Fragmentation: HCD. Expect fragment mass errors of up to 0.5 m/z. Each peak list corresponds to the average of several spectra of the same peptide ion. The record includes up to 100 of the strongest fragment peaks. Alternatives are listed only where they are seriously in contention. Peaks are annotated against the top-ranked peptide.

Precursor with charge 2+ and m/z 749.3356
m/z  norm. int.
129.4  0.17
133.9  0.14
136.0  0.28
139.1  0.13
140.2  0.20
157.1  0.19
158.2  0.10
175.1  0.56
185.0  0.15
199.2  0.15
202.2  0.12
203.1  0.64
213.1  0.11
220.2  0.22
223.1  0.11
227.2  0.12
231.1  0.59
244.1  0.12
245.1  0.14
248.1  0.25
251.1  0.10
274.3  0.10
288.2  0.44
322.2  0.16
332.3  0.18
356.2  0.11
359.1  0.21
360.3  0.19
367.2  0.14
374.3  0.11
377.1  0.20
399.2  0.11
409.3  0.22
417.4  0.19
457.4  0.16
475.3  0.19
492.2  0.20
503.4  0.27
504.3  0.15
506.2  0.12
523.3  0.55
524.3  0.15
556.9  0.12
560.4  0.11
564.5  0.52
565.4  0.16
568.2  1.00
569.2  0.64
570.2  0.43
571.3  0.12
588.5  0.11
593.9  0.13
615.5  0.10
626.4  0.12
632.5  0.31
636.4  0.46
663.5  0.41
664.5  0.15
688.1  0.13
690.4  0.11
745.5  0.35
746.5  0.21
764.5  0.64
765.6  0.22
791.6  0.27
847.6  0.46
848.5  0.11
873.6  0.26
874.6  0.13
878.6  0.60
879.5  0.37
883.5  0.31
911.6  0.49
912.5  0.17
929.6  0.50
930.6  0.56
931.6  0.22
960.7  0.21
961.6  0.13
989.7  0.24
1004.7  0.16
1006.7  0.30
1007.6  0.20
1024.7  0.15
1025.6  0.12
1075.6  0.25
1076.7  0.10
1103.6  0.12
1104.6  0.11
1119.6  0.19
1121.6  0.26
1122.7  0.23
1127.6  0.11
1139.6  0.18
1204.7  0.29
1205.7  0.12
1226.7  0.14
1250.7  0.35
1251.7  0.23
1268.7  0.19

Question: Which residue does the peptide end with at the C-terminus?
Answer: R = arginine.

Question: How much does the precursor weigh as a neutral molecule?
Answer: 1496.657 Da, which is the difference m/z − 1.00728 multiplied by 2.

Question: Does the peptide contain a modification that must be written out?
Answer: Yes. Reportable: carbamidomethylation on C1.

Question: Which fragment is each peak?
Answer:
ion	m/z
y7	878.6
y1	175.1
y4	564.5
y2	288.2
y5	663.5
y7 iso1	879.5
y10	1250.7
y8	1006.7
y6	791.6
y9	1121.6
b2	248.1
y9 iso1	1122.7
y10 iso1	1251.7
a2	220.2
y8 iso1	1007.6
b3	377.1
b4	492.2
y3	417.4
y4 iso1	565.4
y5 iso1	664.5
y9-H2O	1103.6

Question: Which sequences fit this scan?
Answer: C[+57.0215]SEDQSQVFELR, probability 99%

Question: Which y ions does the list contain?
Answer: y1, y2, y3, y4, y5, y6, y7, y8, y9 and y10.

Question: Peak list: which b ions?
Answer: b2, b3 and b4.

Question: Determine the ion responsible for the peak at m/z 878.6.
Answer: Ion y7 is the peak at m/z 878.6: the last 7 residues (SQVFELR), charge 1+.